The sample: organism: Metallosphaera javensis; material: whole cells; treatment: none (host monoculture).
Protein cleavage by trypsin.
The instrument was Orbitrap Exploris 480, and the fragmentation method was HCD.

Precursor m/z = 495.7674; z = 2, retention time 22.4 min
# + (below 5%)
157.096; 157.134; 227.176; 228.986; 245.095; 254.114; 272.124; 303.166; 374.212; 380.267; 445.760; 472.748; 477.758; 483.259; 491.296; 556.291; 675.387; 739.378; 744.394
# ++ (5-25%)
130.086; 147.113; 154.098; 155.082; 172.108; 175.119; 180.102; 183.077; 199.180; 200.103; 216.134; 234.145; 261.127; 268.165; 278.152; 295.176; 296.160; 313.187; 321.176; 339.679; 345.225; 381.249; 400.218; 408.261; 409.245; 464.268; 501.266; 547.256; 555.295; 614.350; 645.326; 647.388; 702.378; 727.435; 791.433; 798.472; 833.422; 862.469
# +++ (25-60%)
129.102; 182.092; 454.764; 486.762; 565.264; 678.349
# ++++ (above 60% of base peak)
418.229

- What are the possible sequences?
  QAIIM(ox)PSSK (near certain, 99%)

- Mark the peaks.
  129.102 y_1-H2O; 130.086 y_1-NH3; 147.113 y_1; 172.108 a_2; 182.092 b_2-H2O; 183.077 b_2-NH3; 199.180 internal II-CO; 200.103 b_2; 216.134 y_2-H2O; 227.176 internal II; 234.145 y_2; 245.095 internal M(ox)P; 254.114 internal PSS-H2O; 261.127 internal IM(ox); 272.124 internal PSS; 295.176 b_3-H2O; 296.160 b_3-NH3; 303.166 y_3-H2O; 313.187 b_3; 321.176 y_3; 339.679 y_6 2+; 374.212 internal IIM(ox); 400.218 y_4-H2O; 408.261 b_4-H2O; 409.245 b_4-NH3; 418.229 y_4; 486.762 prec-H2O 2+; 501.266 y_5-CH4SO; 547.256 y_5-H2O; 555.295 b_5-H2O; 565.264 y_5; 614.350 y_6-CH4SO; 678.349 y_6; 727.435 y_7-CH4SO; 739.378 b_7-H2O; 791.433 y_7; 798.472 y_8-CH4SO; 862.469 y_8